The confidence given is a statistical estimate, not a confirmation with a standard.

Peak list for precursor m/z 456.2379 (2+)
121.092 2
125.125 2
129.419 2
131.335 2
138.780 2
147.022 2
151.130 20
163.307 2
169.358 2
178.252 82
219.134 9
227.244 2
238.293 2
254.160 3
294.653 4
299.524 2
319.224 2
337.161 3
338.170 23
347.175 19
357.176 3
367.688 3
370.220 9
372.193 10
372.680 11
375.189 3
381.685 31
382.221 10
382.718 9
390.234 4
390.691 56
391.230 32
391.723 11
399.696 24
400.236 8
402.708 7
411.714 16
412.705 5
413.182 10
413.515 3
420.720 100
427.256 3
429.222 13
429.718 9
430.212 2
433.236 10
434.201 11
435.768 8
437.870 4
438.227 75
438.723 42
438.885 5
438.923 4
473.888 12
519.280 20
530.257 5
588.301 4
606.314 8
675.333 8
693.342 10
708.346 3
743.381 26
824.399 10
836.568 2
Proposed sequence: APGRHSSSL (99%)
Elemental formula: C37H62N14O13
Error: -0.9 ppm
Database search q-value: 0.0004
Species: Homo sapiens
Measured neutral mass: 910.461 Da
Order taken from the database: G3-R4
Matched peaks:
420.720,y8^2
390.691,b8^2
381.685,b8-H2O^2
743.381,y7
338.170,b7-H2O^2
519.280,b5
347.175,b7^2
411.714,y8-H2O^2
372.193,y7^2
382.221,b4
693.342,b7
219.134,y2
606.314,b6
675.333,b7-H2O
530.257,y5
294.653,b6-H2O^2
588.301,b6-H2O
375.189,y4-H2O

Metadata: Sample from Homo sapiens. Recorded for this sample: strain: JY cell line. Measurement was carried out with no protease digestion. Fragmented by CID.